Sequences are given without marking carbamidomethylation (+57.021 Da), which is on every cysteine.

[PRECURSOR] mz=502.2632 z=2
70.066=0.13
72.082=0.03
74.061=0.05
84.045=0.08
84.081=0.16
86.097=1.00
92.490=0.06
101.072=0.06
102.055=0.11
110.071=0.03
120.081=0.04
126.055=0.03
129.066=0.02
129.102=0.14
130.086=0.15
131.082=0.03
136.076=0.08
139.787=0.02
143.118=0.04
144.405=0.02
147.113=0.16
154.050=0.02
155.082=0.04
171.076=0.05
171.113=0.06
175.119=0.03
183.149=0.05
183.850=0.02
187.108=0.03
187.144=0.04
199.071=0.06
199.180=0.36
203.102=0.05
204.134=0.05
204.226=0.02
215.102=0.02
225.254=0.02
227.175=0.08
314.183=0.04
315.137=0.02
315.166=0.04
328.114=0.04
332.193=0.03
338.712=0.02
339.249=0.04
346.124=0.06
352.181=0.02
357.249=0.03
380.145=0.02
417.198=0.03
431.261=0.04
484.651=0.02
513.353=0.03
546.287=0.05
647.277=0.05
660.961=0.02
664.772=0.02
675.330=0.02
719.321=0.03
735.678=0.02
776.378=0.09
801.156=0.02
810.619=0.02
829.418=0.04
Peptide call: [-17.0265]-QSEYRPIK (0.95)
Mods: cyclisation to pyroglutamate on the N-terminus
Monoisotopic mass: 1002.5134 Da
Mass error: -1.6 ppm
Bonds covered: 5 of 7
Protein's organism: Sparus aurata
Neutral mass: 1002.512 Da
Peak assignments:
70.066	immonium P
84.045	a1+
84.081	immonium K-NH3
86.097	immonium L/I
101.072	immonium Q
102.055	immonium E
129.102	y1-H2O+
130.086	y1-NH3+
136.076	immonium Y
147.113	y1+
171.076	a2+
199.071	b2+
315.137	b5-H2O++
328.114	b3+
338.712	y5++
357.249	y3+
380.145	internal SEY
513.353	y4+
647.277	b5+
Probable co-eluting peptide: LITEDVQGK, 2+, precursor 501.78. Ions: y2+ 204.134, b2+ 227.175, y3+ 332.193, y4+ 431.261, y5+ 546.287, y6+ 675.330, y7+ 776.378

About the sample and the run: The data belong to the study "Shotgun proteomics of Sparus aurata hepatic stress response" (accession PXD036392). Sample: Sparus aurata. For digestion, trypsin was used. Mass spectrometer: Q Exactive.